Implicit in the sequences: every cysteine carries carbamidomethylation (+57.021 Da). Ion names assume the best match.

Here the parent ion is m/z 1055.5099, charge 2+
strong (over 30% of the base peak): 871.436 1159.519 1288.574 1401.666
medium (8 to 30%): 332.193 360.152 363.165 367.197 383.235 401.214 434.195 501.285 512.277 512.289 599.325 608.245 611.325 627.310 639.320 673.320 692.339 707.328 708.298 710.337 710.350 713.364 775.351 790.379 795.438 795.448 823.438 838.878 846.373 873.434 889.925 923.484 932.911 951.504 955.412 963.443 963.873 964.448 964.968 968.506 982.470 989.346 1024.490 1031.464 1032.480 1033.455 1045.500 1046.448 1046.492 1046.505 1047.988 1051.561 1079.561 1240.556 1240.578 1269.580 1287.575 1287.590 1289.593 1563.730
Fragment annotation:
  332.19 b3
  363.17 internal-FSQ
  383.24 y3
  401.21 b4-H2O
  512.28 y4
  627.31 y5
  692.34 b6-H2O
  710.35 b6
  795.44 a7
  823.44 b7
  871.44 y7
  889.93 y14++
  932.91 b15++
  951.50 b8
  963.44 y15++
  982.47 b16++
  1031.46 y8
  1046.51 precursor-H2O++
  1051.56 a9
  1079.56 b9
  1159.52 y9
  1269.58 y10-H2O
  1287.58 y10
  1563.73 y12
Candidate: IAFSQYLQQCPFDEHVK
Estimated probability: 99%
PTMs: only the fixed ones | Elemental formula: C96H140N24O28S | Calculated monoisotopic mass: 2108.9990 Da | Matched intensity: 50% | Bonds covered: 13 of 16 | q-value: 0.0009 | Protein: Albumin (ALB, P02769) | Residues: 49-65 | Species: Bos taurus | Measured neutral mass: 2109.005 Da | Termini: one end was not made by the enzyme | Stretches of unproven order: I1-A2, S4-Q5, P11-F12

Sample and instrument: The sample material stems from Candidatus Lokiarchaeum ossiferum. Sample details: material: formaldehyde-crosslinked cell lysate; treatment: IgG beads (control); extract: immunoprecipitation, on-bead digest. Proteolytic enzyme: trypsin. Source instrument: timsTOF HT.